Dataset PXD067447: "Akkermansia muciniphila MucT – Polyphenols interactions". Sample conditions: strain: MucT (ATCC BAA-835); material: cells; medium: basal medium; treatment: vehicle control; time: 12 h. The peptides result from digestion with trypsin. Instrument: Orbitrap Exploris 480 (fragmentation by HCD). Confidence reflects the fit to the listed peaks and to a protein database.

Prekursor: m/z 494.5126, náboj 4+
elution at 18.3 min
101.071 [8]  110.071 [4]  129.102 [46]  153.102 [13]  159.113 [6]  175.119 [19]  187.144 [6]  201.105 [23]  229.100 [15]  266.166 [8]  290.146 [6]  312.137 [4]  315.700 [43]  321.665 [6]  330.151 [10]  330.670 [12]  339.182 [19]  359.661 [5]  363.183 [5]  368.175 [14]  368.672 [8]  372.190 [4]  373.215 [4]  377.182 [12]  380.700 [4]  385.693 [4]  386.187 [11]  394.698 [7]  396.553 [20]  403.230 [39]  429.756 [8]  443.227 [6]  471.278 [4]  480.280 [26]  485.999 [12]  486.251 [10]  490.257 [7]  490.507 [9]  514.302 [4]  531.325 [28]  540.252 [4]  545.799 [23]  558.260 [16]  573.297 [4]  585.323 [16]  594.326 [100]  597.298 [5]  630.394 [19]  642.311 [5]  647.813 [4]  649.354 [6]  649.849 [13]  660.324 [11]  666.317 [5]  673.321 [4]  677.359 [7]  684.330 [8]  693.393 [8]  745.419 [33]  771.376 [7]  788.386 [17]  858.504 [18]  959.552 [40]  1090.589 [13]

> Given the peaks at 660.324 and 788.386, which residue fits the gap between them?
The residue matching the gap of 128.062 is glutamine (Q), residue mass 128.059.

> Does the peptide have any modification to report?
No modification to report.

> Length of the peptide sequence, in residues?
18 residues long.

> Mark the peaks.
  594.326 y10^2+
  315.700 y5^2+
  959.552 y8
  403.230 y3
  745.419 y6
  531.325 y4
  480.280 y8^2+
  545.799 y9^2+
  201.105 int. PM-CO
  396.553 y10^3+
  175.119 y1
  630.394 y5
  858.504 y7
  788.386 b8
  558.260 int. PMTLD
  585.323 y10-H2O^2+
  229.100 int. PM
  649.849 y11-NH3^2+
  1090.589 y9
  330.670 b7^2+
  386.187 b8-NH3^2+
  660.324 b7
  490.507 precursor-NH3^4+ isotope
  101.071 immonium Q
  429.756 y7^2+
  266.166 y4^2+
  490.257 precursor-NH3^4+
  394.698 b8^2+
  649.354 y11-H2O^2+
  443.227 b9^2+
  290.146 y2
  321.665 b7-H2O^2+
  573.297 b6
  673.321 b13^2+
  373.215 y6^2+
  471.278 y8-H2O^2+
  514.302 y4-NH3
  385.693 b8-H2O^2+

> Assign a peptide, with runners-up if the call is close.
KGKDGSSQPMTLDVKLDR
Estimated confidence: 99%